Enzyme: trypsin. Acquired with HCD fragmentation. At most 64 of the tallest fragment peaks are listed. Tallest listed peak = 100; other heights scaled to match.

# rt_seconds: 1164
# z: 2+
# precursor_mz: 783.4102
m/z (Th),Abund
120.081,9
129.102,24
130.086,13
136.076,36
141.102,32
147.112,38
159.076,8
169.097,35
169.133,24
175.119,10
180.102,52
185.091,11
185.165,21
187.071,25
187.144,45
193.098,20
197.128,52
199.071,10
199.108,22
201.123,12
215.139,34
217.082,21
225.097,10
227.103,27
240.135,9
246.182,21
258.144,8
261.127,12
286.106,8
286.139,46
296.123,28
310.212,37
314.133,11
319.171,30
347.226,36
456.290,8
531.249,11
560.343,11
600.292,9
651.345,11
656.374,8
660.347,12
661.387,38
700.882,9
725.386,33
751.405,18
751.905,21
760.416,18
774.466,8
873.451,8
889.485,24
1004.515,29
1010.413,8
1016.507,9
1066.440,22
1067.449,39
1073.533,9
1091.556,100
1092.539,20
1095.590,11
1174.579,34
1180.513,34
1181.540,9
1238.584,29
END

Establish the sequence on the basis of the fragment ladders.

The precursor m/z of 783.4102 at charge 2+ translates to a neutral mass of 1564.806 Da.

y ions, from the C-terminus, starting at water plus a proton (19.018):
y1 147.112: +128.094 = K
y2 246.182: +99.070 = V
y3 347.226: +101.044 = T
y5 560.343: +213.117 = perhaps G + R, or N + V (order unknown)
y6 661.387: +101.044 = T
y7 774.466: +113.079 = L/I
y8 889.485: +115.019 = D
y9 1004.515: +115.030 = D
y10 1091.556: +87.041 = S
y11 1238.584: +147.028 = M(+15.99)
Taking the last y ion from MH+ leaves 327.23 = an unread stretch

The steps fix [327.23 Da]M[+15.9949]SDDLT[213.117 Da]TVK, where a mass stands for residues that they leave open. Each L may be isoleucine.

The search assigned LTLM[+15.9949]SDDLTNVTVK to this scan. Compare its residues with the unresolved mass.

Gap 327.23 -> LTL (327.216)
Gap 213.117 -> NV (213.111)
Calculated mass 1564.802 Da; observed 1564.806 Da.

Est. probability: 0.99
Assignments: 147.112: y1, 246.182: y2, 347.226: y3, 560.343: y5, 661.387: y6, 774.466: y7, 889.485: y8, 1004.515: y9, 1091.556: y10, 1238.584: y11, 215.139: b2, 129.102: y1-H2O, 130.086: y1-NH3, 1073.533: y10-H2O, 197.128: b2-H2O, 310.212: b3-H2O, 187.144: a2, 751.405: p-CH4SO(2+), 751.905: p-CH4SO(2+) isotope
Probably co-isolated: GEVVLGDEFSPDGSR, charge 2, m/z 782.37; its peaks: 175.119: y1, 187.071: b2, 286.139: b3, 319.171: y3, 531.249: y5, 1066.440: y10